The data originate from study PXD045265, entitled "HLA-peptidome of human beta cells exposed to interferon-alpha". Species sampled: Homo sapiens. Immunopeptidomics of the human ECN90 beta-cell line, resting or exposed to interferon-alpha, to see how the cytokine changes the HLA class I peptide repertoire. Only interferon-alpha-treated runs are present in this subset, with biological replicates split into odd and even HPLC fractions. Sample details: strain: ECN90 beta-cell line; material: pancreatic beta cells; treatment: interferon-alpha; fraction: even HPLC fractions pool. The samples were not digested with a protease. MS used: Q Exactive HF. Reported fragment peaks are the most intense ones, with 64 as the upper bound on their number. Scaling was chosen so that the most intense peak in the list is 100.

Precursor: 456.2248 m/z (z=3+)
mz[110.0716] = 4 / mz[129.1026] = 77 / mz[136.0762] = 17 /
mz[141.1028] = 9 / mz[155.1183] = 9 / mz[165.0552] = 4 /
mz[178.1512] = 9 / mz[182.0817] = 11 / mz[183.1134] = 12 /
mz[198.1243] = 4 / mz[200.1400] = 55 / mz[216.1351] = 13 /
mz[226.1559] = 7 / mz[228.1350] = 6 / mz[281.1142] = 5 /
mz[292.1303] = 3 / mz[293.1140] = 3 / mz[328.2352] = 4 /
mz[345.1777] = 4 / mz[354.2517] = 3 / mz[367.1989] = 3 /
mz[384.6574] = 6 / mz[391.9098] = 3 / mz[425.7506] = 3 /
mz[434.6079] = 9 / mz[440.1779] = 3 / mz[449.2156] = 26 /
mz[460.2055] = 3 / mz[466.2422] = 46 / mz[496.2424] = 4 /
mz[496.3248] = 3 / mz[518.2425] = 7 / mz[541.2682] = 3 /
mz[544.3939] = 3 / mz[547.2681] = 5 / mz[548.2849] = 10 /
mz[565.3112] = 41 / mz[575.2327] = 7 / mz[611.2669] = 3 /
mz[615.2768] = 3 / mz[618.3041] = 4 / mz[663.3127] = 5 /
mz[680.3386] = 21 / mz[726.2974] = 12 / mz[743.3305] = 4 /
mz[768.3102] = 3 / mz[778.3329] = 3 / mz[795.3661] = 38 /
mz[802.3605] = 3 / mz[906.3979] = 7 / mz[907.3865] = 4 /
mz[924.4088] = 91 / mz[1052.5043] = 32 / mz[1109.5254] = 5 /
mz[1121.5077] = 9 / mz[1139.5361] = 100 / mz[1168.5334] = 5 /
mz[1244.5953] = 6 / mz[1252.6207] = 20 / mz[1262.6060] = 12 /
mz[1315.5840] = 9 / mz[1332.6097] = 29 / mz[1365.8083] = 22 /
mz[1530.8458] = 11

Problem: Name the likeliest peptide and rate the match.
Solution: NLSKEDDVRQY - 0.99

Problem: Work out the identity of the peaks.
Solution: 1139.5361 y9, 924.4088 y7, 200.1400 a2, 466.2422 y3, 565.3112 y4, 795.3661 y6, 1052.5043 y8, 449.2156 y3-NH3, 680.3386 y5, 1252.6207 y10, 136.0762 immonium Y, 216.1351 int(SK), 182.0817 y1, 548.2849 y4-NH3, 906.3979 y7-H2O, 518.2425 y8-NH3^2+, 228.1350 b2, 663.3127 y5-NH3, 907.3865 y7-NH3, 345.1777 int(SKE), 198.1243 int(SK-H2O), 618.3041 y10-NH3^2+, 802.3605 b7, 293.1140 y2-NH3, 778.3329 y6-NH3, 292.1303 y2-H2O, 460.2055 int(SKED)

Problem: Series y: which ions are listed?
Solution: y1, y3, y4, y5, y6, y7, y8, y9 and y10.

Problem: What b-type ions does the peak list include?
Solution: b2 and b7.

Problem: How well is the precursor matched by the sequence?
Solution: The m/z should be 456.2248 in theory, so the error is +0.1 ppm.

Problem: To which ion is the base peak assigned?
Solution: That's y9 at m/z 1139.5361, in other words the last 9 residues (SKEDDVRQY), charge 1+.